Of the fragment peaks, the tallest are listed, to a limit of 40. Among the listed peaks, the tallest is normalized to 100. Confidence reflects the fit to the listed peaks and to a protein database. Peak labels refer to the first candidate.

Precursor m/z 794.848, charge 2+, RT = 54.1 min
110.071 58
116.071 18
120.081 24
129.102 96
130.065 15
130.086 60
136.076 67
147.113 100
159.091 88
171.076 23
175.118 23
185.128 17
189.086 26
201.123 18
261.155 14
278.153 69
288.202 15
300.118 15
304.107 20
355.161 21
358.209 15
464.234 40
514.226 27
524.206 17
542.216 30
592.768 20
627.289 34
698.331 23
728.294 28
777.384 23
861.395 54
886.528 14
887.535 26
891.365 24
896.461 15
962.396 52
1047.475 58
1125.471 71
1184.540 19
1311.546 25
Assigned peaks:
mz,ion
110.071,imm H
129.102,y(1)-H2O
130.086,y(1)-NH3
136.076,imm Y
147.113,y(1)
159.091,imm W
171.076,b(2)-H2O
189.086,b(2)
278.153,y(2)
300.118,b(3)-H2O
464.234,y(3)
514.226,a(5)
524.206,b(5)-H2O
542.216,b(5)
592.768,y(8)++
627.289,y(4)
698.331,y(5)
728.294,b(6)
861.395,y(6)
891.365,b(7)
962.396,b(8)
1047.475,y(7)
1125.471,b(9)
1184.540,y(8)
1311.546,b(10)
Proposed peptide: STESHWYAYWMK - near certain
Calculated monoisotopic mass: 1587.6816 Da
Precursor neutral mass: 1587.681 Da
Residues whose order the peaks leave open: S1-T2, E3-S4

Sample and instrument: Derived from Maribacter sp. MAR_2009_72. The study asks how particle-associated Maribacter strains degrade laminarin without a canonical polysaccharide utilization locus. Maribacter sp. MAR_2009_72 was grown on limiting casamino acids alone or with added laminarin, glucose or galactose, in triplicate cultures, and whole-cell proteomes were compared. Sample conditions: strain: MAR_2009_72 (DSM 29384); material: cells; medium: HaHa_100V with 0.3 g/L casamino acids; treatment: galactose; dose: 2 g/L; time: harvest at OD600 0.25. Proteolysis was carried out with trypsin. Fragment spectra were generated by HCD and measured on Q Exactive HF.